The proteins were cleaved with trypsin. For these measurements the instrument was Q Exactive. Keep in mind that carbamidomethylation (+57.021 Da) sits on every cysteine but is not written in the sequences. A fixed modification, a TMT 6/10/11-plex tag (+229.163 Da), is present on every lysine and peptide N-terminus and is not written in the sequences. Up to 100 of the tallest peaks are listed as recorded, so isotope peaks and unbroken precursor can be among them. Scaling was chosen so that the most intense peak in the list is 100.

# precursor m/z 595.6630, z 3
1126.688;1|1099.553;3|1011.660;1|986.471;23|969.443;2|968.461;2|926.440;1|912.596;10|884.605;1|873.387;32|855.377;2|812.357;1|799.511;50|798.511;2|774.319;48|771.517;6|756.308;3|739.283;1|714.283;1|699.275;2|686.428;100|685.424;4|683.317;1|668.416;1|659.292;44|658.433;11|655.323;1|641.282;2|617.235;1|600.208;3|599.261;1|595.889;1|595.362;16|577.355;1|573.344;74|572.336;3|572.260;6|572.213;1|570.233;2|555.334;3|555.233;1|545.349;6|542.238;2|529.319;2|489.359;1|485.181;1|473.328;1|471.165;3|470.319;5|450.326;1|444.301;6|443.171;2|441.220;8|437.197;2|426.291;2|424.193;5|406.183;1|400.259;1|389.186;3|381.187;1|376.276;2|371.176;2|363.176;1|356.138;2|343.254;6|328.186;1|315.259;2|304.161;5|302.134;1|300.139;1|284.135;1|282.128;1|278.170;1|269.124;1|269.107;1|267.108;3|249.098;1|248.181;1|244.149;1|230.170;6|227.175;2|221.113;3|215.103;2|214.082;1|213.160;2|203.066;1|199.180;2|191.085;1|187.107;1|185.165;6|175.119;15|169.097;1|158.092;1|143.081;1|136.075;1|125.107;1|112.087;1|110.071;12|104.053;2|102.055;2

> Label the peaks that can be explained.
175.119 y1 +R, 304.161 y2 +E, 441.220 y3 +H, 221.113 y3++, 572.260 y4 +M, 659.292 y5 +S, 774.319 y6 +D, 873.387 y7 +V, 437.197 y7++, 986.471 y8 +L, 1099.553 y9 +I, 343.254 b1 +L, 444.301 b2 +T, 573.344 b3 +E, 686.428 b4 +L, 799.511 b5 +I, 912.596 b6 +L, 1011.660 b7 +V, 1126.688 b8 +D, 158.092 y1-NH3, 424.193 y3-NH3, 555.233 y4-NH3, 641.282 y5-H2O, 756.308 y6-H2O, 855.377 y7-H2O, 968.461 y8-H2O, 969.443 y8-NH3, 426.291 b2-H2O, 555.334 b3-H2O, 668.416 b4-H2O, 315.259 a1, 545.349 a3, 658.433 a4, 771.517 a5, 884.605 a6, 185.165 internal-LV-CO, 187.107 internal-VD-CO, 199.180 internal-LI-CO, 203.066 internal-DS, 213.160 internal-LV, 215.103 internal-VD, 227.175 internal-LI, 249.098 internal-HE-H2O, 267.108 internal-HE, 269.107 internal-MH, 302.134 internal-VDS, 328.186 internal-LVD, 356.138 internal-SMH, 471.165 internal-DSMH, 485.181 internal-SMHE, 102.055 immonium E, 104.053 immonium M, 110.071 immonium H, 112.087 immonium R-NH3, 230.170 tag ion

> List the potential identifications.
LTELILVDSMHER
Est. probability: 99%
Other possibilities: -

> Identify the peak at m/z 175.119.
m/z 175.119 is labelled y1, which refers to the last residue (R), charge 1+.

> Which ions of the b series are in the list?
b1, b2, b3, b4, b5, b6, b7 and b8.

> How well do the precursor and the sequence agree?
Error -1.9 ppm vs. calculated m/z 595.6641.

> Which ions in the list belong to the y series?
y1, y2, y3, y4, y5, y6, y7, y8 and y9.